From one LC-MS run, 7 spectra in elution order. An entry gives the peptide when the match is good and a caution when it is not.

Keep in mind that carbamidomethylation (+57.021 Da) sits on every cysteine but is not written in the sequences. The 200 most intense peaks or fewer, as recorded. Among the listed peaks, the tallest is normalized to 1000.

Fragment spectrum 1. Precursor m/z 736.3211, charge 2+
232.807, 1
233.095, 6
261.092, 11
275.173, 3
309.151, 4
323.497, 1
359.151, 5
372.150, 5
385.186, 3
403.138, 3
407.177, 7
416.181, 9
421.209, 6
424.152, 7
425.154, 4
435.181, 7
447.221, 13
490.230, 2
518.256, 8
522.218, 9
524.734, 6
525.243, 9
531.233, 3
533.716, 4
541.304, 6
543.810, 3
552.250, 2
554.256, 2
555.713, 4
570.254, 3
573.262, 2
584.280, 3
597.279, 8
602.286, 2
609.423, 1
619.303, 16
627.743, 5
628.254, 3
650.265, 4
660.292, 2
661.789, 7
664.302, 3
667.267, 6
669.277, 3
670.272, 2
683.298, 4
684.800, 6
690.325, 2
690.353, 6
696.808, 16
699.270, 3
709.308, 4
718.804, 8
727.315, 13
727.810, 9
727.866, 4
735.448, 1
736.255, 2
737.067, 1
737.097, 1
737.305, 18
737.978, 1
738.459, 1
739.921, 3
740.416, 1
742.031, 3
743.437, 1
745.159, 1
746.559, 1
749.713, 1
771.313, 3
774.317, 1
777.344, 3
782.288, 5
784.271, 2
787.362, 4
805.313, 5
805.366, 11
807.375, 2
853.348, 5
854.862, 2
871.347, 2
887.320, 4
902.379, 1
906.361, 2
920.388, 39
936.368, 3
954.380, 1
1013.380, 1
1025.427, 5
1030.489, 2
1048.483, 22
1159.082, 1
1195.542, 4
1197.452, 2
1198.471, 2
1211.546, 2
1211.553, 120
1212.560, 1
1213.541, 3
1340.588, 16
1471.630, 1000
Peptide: FEM[+15.9949]WSWALDDR
Posterior probability: 50%
Could also be: none close
What each peak is:
m/z 424.152: b3
m/z 425.154: b3 M+1
m/z 518.256: y4
m/z 727.315: prec-18^2+
m/z 727.810: prec-18^2+ M+1
m/z 936.368: b7-18
m/z 954.380: b7
m/z 1030.489: y8-18
m/z 1048.483: y8
m/z 1195.542: y9
m/z 1471.630: prec

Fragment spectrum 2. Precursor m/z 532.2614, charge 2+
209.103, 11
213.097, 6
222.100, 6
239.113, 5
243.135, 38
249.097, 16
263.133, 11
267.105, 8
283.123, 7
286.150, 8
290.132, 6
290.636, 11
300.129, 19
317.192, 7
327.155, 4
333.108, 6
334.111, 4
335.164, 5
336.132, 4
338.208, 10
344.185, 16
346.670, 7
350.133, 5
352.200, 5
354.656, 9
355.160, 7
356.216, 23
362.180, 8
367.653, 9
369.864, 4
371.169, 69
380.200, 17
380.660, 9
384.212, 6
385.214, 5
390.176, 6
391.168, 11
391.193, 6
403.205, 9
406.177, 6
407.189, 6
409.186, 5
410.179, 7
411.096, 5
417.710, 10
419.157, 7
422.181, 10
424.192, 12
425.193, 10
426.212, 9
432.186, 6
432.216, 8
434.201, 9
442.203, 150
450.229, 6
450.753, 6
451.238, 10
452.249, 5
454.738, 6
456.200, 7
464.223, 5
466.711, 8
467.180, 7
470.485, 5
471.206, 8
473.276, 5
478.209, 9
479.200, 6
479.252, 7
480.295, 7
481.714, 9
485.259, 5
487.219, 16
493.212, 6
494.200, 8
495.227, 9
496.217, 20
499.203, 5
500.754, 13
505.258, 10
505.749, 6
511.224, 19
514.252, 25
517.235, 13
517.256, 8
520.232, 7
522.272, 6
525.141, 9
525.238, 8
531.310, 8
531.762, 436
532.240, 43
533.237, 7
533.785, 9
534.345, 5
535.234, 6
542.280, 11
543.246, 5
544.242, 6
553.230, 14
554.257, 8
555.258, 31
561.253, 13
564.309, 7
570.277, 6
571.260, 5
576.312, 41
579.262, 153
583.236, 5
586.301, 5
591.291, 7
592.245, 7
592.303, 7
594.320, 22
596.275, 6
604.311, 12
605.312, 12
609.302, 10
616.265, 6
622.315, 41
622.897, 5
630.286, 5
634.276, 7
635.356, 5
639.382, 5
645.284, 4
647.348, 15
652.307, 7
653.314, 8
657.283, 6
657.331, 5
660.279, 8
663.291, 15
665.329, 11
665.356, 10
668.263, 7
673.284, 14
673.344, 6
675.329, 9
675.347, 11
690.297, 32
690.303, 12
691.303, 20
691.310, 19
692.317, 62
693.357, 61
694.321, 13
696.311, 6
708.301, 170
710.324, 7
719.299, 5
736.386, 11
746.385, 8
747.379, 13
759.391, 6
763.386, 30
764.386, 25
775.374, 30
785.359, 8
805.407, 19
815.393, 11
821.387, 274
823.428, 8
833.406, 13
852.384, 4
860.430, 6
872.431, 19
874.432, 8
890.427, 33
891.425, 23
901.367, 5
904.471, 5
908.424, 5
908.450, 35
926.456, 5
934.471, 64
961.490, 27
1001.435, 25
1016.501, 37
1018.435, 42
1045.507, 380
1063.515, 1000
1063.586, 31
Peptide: no confident match

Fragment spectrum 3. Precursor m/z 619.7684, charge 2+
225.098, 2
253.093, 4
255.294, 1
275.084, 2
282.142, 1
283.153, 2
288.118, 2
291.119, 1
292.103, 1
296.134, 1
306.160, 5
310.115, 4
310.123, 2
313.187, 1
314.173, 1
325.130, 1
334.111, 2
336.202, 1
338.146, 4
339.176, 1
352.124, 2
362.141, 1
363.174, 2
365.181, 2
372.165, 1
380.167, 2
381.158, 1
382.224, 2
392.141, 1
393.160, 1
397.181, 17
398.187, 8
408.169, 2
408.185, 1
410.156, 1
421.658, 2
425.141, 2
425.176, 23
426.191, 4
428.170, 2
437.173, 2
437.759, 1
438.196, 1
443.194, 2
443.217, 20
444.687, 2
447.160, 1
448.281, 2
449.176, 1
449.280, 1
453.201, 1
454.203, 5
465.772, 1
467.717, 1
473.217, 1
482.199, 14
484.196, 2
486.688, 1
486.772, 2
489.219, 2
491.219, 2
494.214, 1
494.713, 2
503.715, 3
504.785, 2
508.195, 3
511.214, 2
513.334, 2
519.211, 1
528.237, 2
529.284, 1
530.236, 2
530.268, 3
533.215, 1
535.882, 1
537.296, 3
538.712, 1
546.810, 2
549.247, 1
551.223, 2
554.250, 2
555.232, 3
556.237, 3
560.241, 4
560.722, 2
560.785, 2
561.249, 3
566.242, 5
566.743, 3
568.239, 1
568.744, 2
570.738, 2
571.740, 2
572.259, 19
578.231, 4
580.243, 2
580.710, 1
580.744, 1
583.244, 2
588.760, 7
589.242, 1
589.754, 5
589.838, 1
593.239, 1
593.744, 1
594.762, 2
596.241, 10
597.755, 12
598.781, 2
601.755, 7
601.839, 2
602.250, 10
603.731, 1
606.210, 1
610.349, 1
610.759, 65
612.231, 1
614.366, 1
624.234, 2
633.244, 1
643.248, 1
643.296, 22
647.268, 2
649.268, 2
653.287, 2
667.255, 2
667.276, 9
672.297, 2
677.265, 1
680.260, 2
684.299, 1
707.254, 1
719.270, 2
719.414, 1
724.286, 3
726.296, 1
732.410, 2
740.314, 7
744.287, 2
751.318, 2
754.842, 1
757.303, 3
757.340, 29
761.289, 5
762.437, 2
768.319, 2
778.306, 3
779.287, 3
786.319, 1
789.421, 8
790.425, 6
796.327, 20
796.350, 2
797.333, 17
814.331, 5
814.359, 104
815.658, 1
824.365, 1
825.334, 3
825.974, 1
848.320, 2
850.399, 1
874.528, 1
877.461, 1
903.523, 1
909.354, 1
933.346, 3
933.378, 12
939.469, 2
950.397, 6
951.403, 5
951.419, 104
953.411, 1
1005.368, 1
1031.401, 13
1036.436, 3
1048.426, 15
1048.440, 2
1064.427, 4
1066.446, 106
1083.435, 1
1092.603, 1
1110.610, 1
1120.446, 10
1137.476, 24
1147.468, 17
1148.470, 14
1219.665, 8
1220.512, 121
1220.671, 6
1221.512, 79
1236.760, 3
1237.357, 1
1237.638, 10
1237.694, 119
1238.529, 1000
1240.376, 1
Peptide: no reliable match

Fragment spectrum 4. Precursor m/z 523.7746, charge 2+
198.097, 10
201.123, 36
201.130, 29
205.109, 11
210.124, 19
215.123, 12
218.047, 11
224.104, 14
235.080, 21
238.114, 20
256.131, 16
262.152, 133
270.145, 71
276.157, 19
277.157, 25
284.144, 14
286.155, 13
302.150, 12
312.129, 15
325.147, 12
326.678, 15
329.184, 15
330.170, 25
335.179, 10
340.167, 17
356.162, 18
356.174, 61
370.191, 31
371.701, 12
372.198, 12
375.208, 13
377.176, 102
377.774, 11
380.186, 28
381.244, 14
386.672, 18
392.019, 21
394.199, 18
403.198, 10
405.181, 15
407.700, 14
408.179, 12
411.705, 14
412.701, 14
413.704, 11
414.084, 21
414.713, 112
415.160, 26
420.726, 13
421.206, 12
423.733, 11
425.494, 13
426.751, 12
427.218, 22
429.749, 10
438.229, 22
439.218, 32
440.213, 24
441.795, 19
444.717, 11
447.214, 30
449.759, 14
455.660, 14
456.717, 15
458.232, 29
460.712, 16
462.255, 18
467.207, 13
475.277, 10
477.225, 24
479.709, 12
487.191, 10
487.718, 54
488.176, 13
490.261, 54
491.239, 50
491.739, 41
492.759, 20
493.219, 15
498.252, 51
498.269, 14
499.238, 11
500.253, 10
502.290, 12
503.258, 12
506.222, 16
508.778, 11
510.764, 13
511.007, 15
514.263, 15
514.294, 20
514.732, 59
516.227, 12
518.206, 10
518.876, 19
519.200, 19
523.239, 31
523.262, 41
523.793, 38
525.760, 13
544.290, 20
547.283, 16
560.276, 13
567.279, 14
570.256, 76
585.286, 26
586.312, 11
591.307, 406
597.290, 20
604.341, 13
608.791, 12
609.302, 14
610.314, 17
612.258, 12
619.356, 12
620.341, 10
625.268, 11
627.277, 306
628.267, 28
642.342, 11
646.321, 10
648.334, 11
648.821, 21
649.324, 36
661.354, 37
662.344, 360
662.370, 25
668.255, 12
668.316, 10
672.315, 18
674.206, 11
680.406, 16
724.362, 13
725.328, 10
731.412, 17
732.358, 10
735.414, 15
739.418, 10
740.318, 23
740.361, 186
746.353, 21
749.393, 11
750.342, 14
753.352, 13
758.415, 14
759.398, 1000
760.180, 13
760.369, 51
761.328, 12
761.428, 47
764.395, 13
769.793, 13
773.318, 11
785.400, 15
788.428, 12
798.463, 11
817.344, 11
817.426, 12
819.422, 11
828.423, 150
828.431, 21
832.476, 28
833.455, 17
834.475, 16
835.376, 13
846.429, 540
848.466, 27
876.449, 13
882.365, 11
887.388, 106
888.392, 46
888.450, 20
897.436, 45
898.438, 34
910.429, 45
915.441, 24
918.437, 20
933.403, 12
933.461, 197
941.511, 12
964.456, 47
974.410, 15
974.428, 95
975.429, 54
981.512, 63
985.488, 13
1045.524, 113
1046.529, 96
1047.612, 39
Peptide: not identified
A peptide near this m/z would explain some peaks: ASM[+15.9949]LGMYEK [z=2] - y2 276.157, y3 439.218, y4 570.256, y5 627.277, y6 740.361, y8 974.428

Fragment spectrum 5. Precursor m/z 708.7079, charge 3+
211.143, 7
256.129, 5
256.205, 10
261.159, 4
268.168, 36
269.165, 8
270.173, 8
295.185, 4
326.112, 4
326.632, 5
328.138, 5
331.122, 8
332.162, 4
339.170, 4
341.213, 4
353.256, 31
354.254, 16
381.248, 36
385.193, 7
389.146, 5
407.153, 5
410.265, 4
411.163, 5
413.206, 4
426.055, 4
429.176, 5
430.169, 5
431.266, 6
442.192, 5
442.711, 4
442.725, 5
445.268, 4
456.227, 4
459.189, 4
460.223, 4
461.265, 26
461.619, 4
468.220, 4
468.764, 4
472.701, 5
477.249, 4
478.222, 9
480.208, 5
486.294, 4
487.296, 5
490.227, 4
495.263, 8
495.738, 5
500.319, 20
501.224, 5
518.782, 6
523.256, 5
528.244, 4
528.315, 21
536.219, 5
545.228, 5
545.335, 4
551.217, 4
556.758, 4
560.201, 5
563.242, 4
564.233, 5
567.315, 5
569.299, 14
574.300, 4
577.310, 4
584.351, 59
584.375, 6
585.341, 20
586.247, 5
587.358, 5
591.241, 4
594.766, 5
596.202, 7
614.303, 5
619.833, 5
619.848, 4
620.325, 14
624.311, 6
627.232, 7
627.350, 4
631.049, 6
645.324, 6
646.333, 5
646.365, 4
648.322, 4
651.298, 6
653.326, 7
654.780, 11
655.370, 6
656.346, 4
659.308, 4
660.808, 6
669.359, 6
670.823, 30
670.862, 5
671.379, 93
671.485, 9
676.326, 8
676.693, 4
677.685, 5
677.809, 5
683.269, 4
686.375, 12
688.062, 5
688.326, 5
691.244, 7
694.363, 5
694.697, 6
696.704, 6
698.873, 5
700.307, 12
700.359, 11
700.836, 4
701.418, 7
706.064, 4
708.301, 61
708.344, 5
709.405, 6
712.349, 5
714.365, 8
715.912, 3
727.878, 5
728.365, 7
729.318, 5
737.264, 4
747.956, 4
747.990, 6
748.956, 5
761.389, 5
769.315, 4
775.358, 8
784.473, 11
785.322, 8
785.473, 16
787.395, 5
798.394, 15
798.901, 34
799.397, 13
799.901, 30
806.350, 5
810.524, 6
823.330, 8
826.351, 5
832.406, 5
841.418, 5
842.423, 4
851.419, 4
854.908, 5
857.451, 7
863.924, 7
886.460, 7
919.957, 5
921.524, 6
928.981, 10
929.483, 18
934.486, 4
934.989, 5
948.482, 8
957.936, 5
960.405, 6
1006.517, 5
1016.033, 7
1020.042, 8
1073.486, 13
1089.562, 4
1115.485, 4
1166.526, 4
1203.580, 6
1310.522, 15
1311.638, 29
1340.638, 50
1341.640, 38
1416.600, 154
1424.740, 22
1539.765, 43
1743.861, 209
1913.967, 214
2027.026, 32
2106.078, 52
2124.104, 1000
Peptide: none found

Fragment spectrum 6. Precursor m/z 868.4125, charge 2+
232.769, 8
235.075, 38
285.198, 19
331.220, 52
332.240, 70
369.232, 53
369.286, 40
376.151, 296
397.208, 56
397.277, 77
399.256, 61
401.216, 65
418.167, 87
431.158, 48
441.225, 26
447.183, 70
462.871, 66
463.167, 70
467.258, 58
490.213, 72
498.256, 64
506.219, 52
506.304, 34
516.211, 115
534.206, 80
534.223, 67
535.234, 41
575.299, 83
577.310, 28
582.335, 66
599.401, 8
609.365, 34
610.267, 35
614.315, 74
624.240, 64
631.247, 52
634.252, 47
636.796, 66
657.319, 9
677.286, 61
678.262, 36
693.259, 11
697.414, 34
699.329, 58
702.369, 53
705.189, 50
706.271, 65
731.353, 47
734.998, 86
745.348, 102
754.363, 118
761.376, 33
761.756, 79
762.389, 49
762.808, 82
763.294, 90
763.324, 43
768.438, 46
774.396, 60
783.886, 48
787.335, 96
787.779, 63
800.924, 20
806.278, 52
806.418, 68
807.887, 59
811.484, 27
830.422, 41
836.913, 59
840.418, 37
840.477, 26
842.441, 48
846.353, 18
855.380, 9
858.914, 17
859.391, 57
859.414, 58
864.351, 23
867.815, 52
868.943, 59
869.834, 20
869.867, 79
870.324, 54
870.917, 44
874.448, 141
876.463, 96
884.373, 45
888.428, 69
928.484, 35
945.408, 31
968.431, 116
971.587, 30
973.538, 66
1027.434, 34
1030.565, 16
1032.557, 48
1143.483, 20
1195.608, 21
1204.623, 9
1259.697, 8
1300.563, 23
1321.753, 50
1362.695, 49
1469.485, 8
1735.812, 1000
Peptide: no peptide assigned

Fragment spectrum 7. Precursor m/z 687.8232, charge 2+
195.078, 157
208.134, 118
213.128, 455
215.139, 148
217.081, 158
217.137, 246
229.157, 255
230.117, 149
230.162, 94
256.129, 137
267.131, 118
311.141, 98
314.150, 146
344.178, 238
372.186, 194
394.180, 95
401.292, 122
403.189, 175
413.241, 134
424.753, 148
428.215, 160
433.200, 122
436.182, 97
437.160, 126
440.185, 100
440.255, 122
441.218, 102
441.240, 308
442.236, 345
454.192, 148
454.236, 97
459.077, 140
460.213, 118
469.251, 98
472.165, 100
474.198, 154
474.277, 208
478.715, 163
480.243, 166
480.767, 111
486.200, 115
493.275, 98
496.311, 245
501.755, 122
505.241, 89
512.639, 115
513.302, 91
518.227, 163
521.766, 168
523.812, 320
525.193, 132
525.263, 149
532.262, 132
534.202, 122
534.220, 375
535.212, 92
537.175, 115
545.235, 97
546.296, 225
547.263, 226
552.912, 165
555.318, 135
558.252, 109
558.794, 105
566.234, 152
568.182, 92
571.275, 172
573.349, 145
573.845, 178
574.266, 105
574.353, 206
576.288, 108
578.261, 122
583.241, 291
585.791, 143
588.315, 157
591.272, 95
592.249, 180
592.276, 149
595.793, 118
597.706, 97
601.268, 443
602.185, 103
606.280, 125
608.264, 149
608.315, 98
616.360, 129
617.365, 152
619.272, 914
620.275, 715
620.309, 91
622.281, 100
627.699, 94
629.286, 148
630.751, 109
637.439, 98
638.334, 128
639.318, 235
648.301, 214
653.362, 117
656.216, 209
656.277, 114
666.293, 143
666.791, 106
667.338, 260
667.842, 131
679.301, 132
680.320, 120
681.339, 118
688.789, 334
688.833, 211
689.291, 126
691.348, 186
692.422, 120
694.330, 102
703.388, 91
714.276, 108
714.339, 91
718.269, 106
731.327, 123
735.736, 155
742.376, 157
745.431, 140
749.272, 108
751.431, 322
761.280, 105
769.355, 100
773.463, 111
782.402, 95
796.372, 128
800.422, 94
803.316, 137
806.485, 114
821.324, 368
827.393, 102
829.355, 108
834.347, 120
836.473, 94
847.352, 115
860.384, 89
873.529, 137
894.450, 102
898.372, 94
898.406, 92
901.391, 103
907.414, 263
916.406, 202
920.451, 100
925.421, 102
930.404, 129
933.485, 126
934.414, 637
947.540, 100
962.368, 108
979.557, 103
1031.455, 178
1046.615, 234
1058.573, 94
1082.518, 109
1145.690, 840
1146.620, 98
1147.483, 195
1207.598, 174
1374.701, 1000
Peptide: none found

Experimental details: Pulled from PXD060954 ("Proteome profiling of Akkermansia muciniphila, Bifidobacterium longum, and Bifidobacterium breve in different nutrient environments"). Sampled organism(s): Akkermansia muciniphila ATCC BAA-835. Conditions of this sample: strain: ATCC BAA-835; treatment: monoculture; medium: BHI base medium; material: cell pellet; time: 24 h. Enzymatic digestion was performed using trypsin. Mass spectrometer used: timsTOF Pro.